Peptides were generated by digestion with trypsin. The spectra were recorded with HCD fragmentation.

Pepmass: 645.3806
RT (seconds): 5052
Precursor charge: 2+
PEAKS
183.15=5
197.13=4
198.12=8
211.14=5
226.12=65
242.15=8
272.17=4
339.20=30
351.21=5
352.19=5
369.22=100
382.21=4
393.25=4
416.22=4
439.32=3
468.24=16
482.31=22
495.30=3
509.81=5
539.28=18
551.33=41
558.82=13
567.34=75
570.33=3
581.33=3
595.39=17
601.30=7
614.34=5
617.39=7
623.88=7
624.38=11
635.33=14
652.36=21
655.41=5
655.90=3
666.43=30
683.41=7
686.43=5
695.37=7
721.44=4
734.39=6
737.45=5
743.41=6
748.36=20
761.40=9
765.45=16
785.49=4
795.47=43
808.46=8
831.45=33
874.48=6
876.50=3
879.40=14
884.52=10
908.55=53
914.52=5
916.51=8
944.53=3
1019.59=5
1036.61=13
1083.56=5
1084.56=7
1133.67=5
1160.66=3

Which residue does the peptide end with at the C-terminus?
Arginine, written R.

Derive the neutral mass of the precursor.
1288.747 Da [(m/z − 1.00728) × 2].

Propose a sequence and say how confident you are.
[+43.0058]-LPQLEALLPPR
Assignment confidence: 99%

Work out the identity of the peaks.
y3 (369.22); y10²⁺ (567.34); int PQ (226.12); y8 (908.55); y7 (795.47); y6 (666.43); int PQL (339.20); y4 (482.31); int PQLEAL (652.36); int PQLEA (539.28); y5 (595.39); int PQLE (468.24); y10-NH3²⁺ (558.82); y9 (1036.61); int PQ-CO (198.12); int QL (242.15); b6 (695.37); y9-H2O²⁺ (509.81); int LP-CO (183.15); y9-NH3 (1019.59); y10 (1133.67); y3-H2O (351.21); y3-NH3 (352.19); int LP (211.14); y2 (272.17); b3 (382.21); b4 (495.30)